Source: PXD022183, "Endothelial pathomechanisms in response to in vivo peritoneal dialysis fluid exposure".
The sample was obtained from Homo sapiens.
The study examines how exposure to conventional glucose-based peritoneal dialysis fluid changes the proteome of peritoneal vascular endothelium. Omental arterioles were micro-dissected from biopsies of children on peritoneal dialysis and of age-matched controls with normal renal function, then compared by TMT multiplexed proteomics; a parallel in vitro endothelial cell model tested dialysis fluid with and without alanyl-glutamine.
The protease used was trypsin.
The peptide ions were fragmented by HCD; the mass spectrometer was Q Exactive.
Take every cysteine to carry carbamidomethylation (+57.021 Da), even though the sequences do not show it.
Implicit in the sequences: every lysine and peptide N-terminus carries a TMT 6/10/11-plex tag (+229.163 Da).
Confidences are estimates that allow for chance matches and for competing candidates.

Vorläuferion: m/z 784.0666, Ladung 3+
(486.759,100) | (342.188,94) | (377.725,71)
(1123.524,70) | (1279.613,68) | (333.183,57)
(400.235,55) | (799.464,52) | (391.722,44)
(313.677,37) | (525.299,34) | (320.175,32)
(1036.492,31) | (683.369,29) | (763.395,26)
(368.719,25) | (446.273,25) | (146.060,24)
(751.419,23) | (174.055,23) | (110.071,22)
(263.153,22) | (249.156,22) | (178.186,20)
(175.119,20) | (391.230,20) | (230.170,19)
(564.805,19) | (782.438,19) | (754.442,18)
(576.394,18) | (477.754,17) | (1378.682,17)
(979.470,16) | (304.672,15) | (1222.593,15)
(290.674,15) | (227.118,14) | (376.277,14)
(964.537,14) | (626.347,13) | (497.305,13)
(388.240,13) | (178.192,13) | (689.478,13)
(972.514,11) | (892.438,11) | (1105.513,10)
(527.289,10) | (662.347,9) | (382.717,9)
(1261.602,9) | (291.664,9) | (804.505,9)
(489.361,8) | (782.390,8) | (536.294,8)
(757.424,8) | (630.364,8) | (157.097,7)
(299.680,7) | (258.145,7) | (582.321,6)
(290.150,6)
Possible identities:
  GTHTGVW[+3.9949]VGVSGSETSEALSR	90%
Modifications: oxidation to kynurenine on W7; Calculated monoisotopic mass: 2349.1764 Da; Precursor error: +0.7 ppm
Peaks accounted for: imm(H) = 110.071; int GV = 157.097; y1 = 175.119; whole tag = 230.170; int TGV = 258.145; b3 2+ = 263.153; int VW[+3.9949] = 290.150; b4-H2O 2+ = 304.672; b4 2+ = 313.677; b5-H2O 2+ = 333.183; b5 2+ = 342.188; b6-H2O 2+ = 382.717; b2 = 388.240; b6 2+ = 391.722; y4 = 446.273; b7-H2O 2+ = 477.754; b7 2+ = 486.759; a3 = 497.305; b3 = 525.299; b8-H2O 2+ = 527.289; b8 2+ = 536.294; b9 2+ = 564.805; b4 = 626.347; y6 = 662.347; b5 = 683.369; a6 = 754.442; y7 = 763.395; b6 = 782.438; y8 = 892.438; b7 = 972.514; y9 = 979.470; y10 = 1036.492; y11-H2O = 1105.513; y11 = 1123.524; y12 = 1222.593; y13-H2O = 1261.602; y13 = 1279.613; y14 = 1378.682